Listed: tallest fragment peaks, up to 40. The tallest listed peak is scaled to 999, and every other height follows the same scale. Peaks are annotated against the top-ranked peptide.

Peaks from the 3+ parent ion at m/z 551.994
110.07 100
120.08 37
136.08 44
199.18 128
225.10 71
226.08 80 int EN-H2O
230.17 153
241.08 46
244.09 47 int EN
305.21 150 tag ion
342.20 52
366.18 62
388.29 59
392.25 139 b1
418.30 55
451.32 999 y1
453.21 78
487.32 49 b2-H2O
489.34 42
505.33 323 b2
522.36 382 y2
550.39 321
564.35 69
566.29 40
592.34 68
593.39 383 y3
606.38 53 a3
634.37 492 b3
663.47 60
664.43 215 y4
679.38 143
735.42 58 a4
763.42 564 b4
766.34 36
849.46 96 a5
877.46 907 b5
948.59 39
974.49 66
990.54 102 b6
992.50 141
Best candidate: [TMTpro]-SLEENLAAAK[TMTpro] (very strong, 99%)
Matched intensity: 73%
Bonds covered: 9 of 9
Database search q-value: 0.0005
From protein: Leucine zipper transcription factor-like protein 1 (Lztfl1, Q9JHQ5)
Location: 235-244
Taxon: Mus musculus
Order taken from the database: none

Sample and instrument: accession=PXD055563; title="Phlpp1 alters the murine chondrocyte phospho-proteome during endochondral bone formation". Sample origin: Mus musculus. Sample details: material: chondrocytes; extract: total protein (unenriched); fraction: 02. Proteins were subjected to digestion with trypsin. Data were collected on Orbitrap Fusion Lumos.